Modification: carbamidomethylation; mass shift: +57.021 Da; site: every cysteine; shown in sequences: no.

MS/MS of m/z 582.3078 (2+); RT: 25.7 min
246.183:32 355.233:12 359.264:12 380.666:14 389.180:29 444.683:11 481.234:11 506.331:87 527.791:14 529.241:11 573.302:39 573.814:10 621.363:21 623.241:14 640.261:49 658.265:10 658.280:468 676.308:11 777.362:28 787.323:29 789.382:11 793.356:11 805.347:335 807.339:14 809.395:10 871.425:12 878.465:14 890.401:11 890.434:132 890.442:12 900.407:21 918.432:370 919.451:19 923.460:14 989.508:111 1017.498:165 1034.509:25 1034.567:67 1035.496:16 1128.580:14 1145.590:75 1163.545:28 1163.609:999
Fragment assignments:
* 246.183 = y2 +VK
* 359.264 = y3 +L
* 506.331 = y4 +F
* 621.363 = y5 +D
* 878.465 = y7 +EQ
* 1034.567 = y8 +R
* 658.280 = b5
* 805.347 = b6 +F
* 918.432 = b7 +L
* 1017.498 = b8 +V
* 640.261 = b5-H2O
* 900.407 = b7-H2O
* 890.434 = a7
* 989.508 = a8
* 573.302 = p-H2O++
* 1163.609 = p
* 529.241 = REQD internal
Ranked matches:
1. EREQDFLVK - 0.99
Modifications: none
Calculated mass: 1162.5982 Da
Error: +2.4 ppm
Cleavages seen: 7 of 8
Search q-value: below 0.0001
Observed mass: 1162.601 Da
Order not fixed by the main ion series: E3-Q4

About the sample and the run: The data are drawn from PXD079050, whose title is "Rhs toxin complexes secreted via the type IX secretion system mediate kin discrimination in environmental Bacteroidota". Species: Chryseobacterium nematophagum. Conditions of this sample: material: culture supernatant (secreted proteins); time: overnight culture; extract: TCA precipitation. Proteins were proteolysed with trypsin. Acquisition was done on timsTOF HT.